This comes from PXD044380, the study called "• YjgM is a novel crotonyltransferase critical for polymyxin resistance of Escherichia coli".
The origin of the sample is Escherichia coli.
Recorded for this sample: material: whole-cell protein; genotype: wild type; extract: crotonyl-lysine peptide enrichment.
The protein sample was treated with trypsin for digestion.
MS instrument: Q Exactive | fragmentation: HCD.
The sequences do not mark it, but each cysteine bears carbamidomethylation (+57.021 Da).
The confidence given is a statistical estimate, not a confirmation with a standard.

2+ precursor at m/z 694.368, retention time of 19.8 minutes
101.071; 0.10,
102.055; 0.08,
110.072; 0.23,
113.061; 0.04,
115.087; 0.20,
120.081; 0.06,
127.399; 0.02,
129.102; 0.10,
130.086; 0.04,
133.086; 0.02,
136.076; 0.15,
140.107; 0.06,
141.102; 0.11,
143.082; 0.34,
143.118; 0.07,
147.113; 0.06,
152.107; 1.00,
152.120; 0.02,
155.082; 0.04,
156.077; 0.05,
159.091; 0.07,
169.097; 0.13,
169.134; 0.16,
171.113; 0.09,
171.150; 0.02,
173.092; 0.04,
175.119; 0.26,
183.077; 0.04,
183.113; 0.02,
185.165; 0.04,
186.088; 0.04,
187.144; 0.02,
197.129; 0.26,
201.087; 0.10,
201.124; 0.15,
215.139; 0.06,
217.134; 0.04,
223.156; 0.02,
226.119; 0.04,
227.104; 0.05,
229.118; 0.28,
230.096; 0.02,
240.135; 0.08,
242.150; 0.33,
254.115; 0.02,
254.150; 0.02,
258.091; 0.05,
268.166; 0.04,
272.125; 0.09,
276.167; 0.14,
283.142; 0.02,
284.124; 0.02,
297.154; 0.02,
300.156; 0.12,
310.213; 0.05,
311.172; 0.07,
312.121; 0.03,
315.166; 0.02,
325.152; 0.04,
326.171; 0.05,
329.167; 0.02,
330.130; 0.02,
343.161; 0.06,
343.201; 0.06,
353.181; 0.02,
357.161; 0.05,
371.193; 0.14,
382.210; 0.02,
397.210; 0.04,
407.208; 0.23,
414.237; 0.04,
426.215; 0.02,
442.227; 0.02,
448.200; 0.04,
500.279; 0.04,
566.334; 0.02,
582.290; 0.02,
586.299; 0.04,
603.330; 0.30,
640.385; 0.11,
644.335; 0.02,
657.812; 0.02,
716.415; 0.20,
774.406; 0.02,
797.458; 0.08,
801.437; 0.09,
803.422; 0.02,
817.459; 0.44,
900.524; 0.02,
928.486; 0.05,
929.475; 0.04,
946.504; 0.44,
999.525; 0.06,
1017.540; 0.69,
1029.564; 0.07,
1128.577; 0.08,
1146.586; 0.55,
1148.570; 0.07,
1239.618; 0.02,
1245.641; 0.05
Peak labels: 102.055 (imm(E)), 115.087 (a2), 143.082 (b2), 143.118 (AV-28 internal), 171.113 (AV internal), 173.092 (EA-28 internal), 175.119 (y1), 183.077 (EA-18 internal), 187.144 (TL-28 internal), 197.129 (TL-18 internal), 201.087 (EA internal), 201.124 (VE-28 internal), 215.139 (TL internal), 229.118 (VE internal), 242.150 (b3), 276.167 (y2), 300.156 (AVE internal), 310.213 (LK(+68.03) internal), 312.121 (EAE-18 internal), 330.130 (EAE internal), 353.181 (b4-18), 371.193 (b4), 407.208 (y3), 414.237 (a5), 442.227 (b5), 586.299 (y4-17), 603.330 (y4), 716.415 (y5), 817.459 (y6), 928.486 (y7-18), 929.475 (y7-17), 946.504 (y7), 999.525 (y8-18), 1017.540 (y8), 1128.577 (y9-18), 1146.586 (y9)
Peptide candidates:
1. AAVEAETLK(+68.03)MTR - very high, 99%
Formula: C59H102N16O20S | Monoisotopic mass: 1386.7177 Da | Intensity explained: 58% | Backbone bonds with an ion: 10 of 11 | Species: Escherichia coli | Observed mass: 1386.721 Da | Order not shown by the fragments: none